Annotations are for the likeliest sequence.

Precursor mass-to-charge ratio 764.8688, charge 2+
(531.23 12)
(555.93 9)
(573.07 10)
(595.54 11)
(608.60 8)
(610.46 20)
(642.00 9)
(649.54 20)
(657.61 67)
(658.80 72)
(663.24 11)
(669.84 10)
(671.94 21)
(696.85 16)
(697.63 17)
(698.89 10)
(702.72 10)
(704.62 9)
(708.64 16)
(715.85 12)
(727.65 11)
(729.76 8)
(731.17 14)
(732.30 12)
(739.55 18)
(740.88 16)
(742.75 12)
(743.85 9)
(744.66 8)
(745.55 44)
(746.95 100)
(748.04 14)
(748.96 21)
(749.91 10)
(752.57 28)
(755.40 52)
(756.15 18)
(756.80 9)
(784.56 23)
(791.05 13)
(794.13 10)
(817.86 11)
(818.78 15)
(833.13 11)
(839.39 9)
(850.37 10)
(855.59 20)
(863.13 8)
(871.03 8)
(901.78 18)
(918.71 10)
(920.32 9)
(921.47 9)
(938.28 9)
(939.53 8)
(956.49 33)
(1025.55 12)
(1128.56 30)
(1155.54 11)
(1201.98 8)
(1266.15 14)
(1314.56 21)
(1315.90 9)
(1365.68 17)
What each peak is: 610.46 (y6), 697.63 (y7), 708.64 (y14^2+), 745.55 (b7), 755.40 (precursor-H2O^2+), 784.56 (y8), 855.59 (y9), 956.49 (y10), 1128.56 (y12), 1314.56 (y13)
Interpretation: ITWGDTASSAGSTFK
Est. probability: 0.99
Mods: none
Elemental formula: C67H101N17O24
Mass error: +1.6 ppm
Explained intensity: 24%
Bonds covered: 8 of 14
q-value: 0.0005
Neutral mass: 1527.723 Da

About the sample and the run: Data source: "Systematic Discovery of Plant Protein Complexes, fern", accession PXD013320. In terms of species, the sample is from Ceratopteris richardii. Sample details: run type: fraction series; material: frond extract; extract: native extract, size exclusion chromatography. The sample was digested using trypsin. The peptides were measured on Orbitrap Fusion. Fragments were measured at unit resolution, so match them within 0.5 m/z.